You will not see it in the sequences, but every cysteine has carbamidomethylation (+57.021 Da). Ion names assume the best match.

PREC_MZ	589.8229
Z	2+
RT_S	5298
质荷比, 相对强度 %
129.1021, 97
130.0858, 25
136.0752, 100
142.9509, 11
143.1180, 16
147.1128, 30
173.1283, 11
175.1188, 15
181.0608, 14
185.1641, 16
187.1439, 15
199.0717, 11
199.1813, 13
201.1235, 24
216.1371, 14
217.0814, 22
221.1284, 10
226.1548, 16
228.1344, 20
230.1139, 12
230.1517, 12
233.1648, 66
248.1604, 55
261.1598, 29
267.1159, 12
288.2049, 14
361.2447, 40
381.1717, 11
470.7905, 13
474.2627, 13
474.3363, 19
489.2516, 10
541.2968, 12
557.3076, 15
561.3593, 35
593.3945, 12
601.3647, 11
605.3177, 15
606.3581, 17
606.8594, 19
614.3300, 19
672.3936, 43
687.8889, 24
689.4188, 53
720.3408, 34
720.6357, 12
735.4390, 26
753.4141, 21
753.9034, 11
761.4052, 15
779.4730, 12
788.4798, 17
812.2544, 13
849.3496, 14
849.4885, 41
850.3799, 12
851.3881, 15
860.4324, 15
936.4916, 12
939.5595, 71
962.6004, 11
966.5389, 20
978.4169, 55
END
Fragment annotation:
y1	147.11
y2	248.16
y3	361.24
y6	735.44
y7	849.49
b2	217.08
y1-H2O	129.10
y1-NH3	130.09
y2-H2O	230.15
b2-H2O	199.07
Best hit: ESINFNILTK, 99%
Modifications: none
Molecular formula: C53H87N13O17
Calculated mass: 1177.6343 Da
Precursor mass error: -2.6 ppm
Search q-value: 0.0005

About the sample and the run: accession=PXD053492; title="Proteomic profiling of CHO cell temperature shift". The sample analysed here came from Cricetulus griseus. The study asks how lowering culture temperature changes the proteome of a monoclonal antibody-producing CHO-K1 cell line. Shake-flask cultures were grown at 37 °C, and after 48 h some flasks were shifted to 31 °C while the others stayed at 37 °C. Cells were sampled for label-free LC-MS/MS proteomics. Sample details: strain: CHO-K1 (monoclonal antibody producing); material: cells; medium: SFM-II; treatment: temperature shift to 31 °C. The protein sample was treated with trypsin for digestion. Run on Orbitrap Eclipse, fragmented with HCD.